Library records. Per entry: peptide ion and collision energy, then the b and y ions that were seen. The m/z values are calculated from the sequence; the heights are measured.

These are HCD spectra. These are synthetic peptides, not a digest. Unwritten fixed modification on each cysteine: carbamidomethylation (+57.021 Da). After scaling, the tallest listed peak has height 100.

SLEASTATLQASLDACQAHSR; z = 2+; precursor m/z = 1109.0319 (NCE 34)
mz 175.119 abund 92 y1+
mz 201.123 abund 36 b2+
mz 330.166 abund 32 b3+
mz 829.373 abund 37 y7+
mz 944.400 abund 51 y8+
mz 1144.516 abund 100 y10+
mz 1215.553 abund 85 y11+
mz 1343.612 abund 65 y12+
mz 1557.744 abund 45 y14+
mz 1628.781 abund 41 y15+

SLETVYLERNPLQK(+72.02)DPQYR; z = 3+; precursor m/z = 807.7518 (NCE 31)
mz 175.119 abund 12 y1+
mz 201.123 abund 37 b2+
mz 282.150 abund 1 y4++
mz 330.166 abund 11 b3+
mz 338.182 abund 2 y2+
mz 431.214 abund 9 b4+
mz 503.751 abund 1 y7++
mz 530.282 abund 4 b5+
mz 563.294 abund 60 y4+
mz 603.312 abund 4 b10++
mz 608.820 abund 4 y9++
mz 651.838 abund 1 b11++
mz 678.321 abund 4 y5+
mz 693.345 abund 1 b6+
mz 743.892 abund 2 y11++
mz 808.413 abund 100 y12++
mz 864.955 abund 14 y13++
mz 872.467 abund 2 b14++
mz 878.437 abund 7 y6+
mz 935.472 abund 1 b8+
mz 946.487 abund 40 y14++
mz 996.021 abund 9 y15++
mz 1006.495 abund 7 y7+
mz 1046.545 abund 18 y16++
mz 1091.573 abund 1 b9+
mz 1111.066 abund 14 y17++
mz 1119.579 abund 1 y8+
mz 1167.608 abund 2 y18++
mz 1205.616 abund 3 b10+
mz 1216.632 abund 2 y9+
mz 1330.675 abund 6 y10+
mz 1415.753 abund 1 b12+

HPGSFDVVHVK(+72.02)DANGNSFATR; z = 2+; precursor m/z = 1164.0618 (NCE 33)
mz 175.119 abund 10 y1+
mz 235.119 abund 56 b2+
mz 276.167 abund 3 y2+
mz 292.140 abund 2 b3+
mz 347.204 abund 5 y3+
mz 494.272 abund 3 y4+
mz 581.304 abund 5 y5+
mz 641.268 abund 7 b6+
mz 695.347 abund 2 y6+
mz 740.336 abund 8 b7+
mz 752.369 abund 100 y7+
mz 794.397 abund 2 y14++
mz 839.405 abund 20 b8+
mz 976.464 abund 7 b9+
mz 1075.532 abund 6 b10+
mz 1275.648 abund 4 b11+
mz 1390.675 abund 4 b12+
mz 1461.712 abund 3 b13+

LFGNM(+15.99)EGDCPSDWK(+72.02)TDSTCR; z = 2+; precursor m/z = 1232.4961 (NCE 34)
mz 175.119 abund 100 y1+
mz 261.160 abund 39 b2+
mz 432.224 abund 22 b4+
mz 1699.669 abund 36 y13+

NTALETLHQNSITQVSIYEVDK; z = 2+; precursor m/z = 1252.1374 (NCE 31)
mz 147.113 abund 18 y1+
mz 216.098 abund 44 b2+
mz 262.140 abund 51 y2+
mz 287.135 abund 26 b3+
mz 361.208 abund 31 y3+
mz 400.219 abund 20 b4+
mz 490.251 abund 41 y4+
mz 529.262 abund 12 b5+
mz 630.309 abund 17 b6+
mz 647.848 abund 5 y11++
mz 653.314 abund 100 y5+
mz 661.839 abund 5 b12++
mz 712.362 abund 12 b13++
mz 743.393 abund 9 b7+
mz 766.398 abund 24 y6+
mz 776.392 abund 10 b14++
mz 825.926 abund 25 b15++
mz 853.430 abund 68 y7+
mz 869.442 abund 10 b16++
mz 880.452 abund 30 b8+
mz 880.944 abund 16 y15++
mz 937.486 abund 2 y16++
mz 952.499 abund 16 y8+
mz 988.010 abund 15 y17++
mz 1008.511 abund 25 b9+
mz 1080.557 abund 24 y9+
mz 1109.073 abund 11 y19++
mz 1122.554 abund 32 b10+
mz 1144.592 abund 11 y20++
mz 1179.085 abund 5 b21++
mz 1181.605 abund 48 y10+
mz 1209.586 abund 16 b11+
mz 1294.689 abund 10 y11+
mz 1322.670 abund 21 b12+
mz 1423.718 abund 12 b13+
mz 1495.764 abund 10 y13+
mz 1551.776 abund 11 b14+
mz 1623.822 abund 13 y14+
mz 1650.845 abund 34 b15+
mz 1737.877 abund 6 b16+
mz 1760.881 abund 29 y15+
mz 1850.961 abund 15 b17+
mz 1975.013 abund 1 y17+

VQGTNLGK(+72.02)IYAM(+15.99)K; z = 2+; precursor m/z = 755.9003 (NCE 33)
mz 147.113 abund 94 y1+
mz 228.134 abund 100 b2+
mz 285.156 abund 53 b3+
mz 365.185 abund 37 y3+
mz 528.249 abund 69 y4+
mz 613.330 abund 46 b6+
mz 898.470 abund 43 y7+
mz 1283.666 abund 41 y11+

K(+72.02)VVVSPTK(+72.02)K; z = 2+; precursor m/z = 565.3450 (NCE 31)
mz 147.113 abund 11 y1+
mz 273.168 abund 1 y4++
mz 293.184 abund 1 b5++
mz 300.192 abund 67 b2+
mz 316.684 abund 1 y5++
mz 347.229 abund 14 y2+
mz 366.219 abund 1 y6++
mz 392.234 abund 1 b7++
mz 399.260 abund 37 b3+
mz 415.753 abund 1 y7++
mz 448.277 abund 6 y3+
mz 498.329 abund 4 b4+
mz 545.329 abund 42 y4+
mz 585.361 abund 2 b5+
mz 632.361 abund 53 y5+
mz 682.413 abund 1 b6+
mz 731.430 abund 51 y6+
mz 783.461 abund 1 b7+
mz 830.498 abund 100 y7+
mz 929.567 abund 16 y8+
mz 983.577 abund 1 b8+

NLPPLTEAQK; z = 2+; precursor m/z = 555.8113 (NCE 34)
mz 147.113 abund 13 y1+
mz 228.134 abund 11 b2+
mz 275.171 abund 2 y2+
mz 325.187 abund 7 b3+
mz 346.208 abund 5 y3+
mz 393.721 abund 25 y7++
mz 442.248 abund 100 y8++
mz 475.251 abund 3 y4+
mz 576.299 abund 12 y5+
mz 689.383 abund 8 y6+
mz 786.436 abund 48 y7+
mz 883.488 abund 79 y8+

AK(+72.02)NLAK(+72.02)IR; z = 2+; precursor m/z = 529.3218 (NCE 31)
mz 175.119 abund 22 y1+
mz 272.160 abund 44 b2+
mz 280.182 abund 1 y4++
mz 288.203 abund 11 y2+
mz 336.724 abund 1 y5++
mz 386.203 abund 19 b3+
mz 442.266 abund 1 b7++
mz 488.319 abund 15 y3+
mz 493.803 abund 5 y7++
mz 499.287 abund 9 b4+
mz 559.356 abund 33 y4+
mz 570.325 abund 2 b5+
mz 672.440 abund 24 y5+
mz 786.483 abund 100 y6+
mz 883.525 abund 1 b7+
mz 986.599 abund 1 y7+

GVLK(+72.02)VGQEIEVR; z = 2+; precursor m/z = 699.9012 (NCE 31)
mz 157.097 abund 18 b2+
mz 175.119 abund 19 y1+
mz 270.181 abund 11 b3+
mz 274.187 abund 13 y2+
mz 403.230 abund 7 y3+
mz 465.256 abund 1 y8++
mz 470.297 abund 19 b4+
mz 516.314 abund 10 y4+
mz 565.314 abund 4 y9++
mz 569.366 abund 8 b5+
mz 621.856 abund 1 y10++
mz 626.387 abund 1 b6+
mz 645.357 abund 5 y5+
mz 754.446 abund 1 b7+
mz 773.415 abund 9 y6+
mz 830.437 abund 100 y7+
mz 883.488 abund 1 b8+
mz 929.505 abund 74 y8+
mz 996.572 abund 1 b9+
mz 1129.621 abund 23 y9+
mz 1242.705 abund 4 y10+

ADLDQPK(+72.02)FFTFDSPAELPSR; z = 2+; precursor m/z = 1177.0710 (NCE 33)
mz 175.119 abund 100 y1+
mz 300.155 abund 9 b3+
mz 359.204 abund 16 y3+
mz 415.182 abund 6 b4+
mz 472.288 abund 9 y4+
mz 543.241 abund 5 b5+
mz 769.420 abund 7 y7+
mz 856.452 abund 18 y8+
mz 1219.595 abund 18 y11+
mz 1366.664 abund 9 y12+
mz 1810.901 abund 6 y15+

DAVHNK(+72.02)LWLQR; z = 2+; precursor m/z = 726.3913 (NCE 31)
mz 175.119 abund 100 y1+
mz 187.071 abund 100 b2+
mz 269.124 abund 6 b5++
mz 286.140 abund 36 b3+
mz 303.178 abund 5 y2+
mz 369.182 abund 31 b6++
mz 416.262 abund 12 y3+
mz 423.199 abund 28 b4+
mz 537.242 abund 19 b5+
mz 583.825 abund 50 y8++
mz 602.341 abund 12 y4+
mz 633.359 abund 12 y9++
mz 639.336 abund 5 b10++
mz 715.425 abund 11 y5+
mz 850.442 abund 11 b7+
mz 915.541 abund 22 y6+
mz 1029.584 abund 14 y7+
mz 1166.643 abund 11 y8+